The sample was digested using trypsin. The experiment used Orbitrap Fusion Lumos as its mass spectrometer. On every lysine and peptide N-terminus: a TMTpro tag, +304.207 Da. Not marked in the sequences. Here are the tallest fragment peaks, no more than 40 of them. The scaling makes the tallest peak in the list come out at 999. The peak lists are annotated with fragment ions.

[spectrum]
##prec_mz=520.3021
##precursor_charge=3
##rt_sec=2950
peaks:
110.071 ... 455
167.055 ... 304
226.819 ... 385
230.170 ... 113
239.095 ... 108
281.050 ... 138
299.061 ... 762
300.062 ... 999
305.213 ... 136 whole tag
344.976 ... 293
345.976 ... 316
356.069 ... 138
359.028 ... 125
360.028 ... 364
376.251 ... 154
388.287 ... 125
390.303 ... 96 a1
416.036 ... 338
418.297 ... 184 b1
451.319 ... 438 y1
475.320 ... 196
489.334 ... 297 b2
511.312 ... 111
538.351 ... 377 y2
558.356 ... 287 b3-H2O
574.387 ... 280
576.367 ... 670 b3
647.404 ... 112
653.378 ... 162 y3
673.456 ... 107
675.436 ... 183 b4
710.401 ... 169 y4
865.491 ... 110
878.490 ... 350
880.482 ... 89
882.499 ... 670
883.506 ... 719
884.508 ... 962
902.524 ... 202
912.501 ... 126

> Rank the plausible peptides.
1) IASVSSGDSK | 99%

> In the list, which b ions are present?
b1, b2, b3 and b4.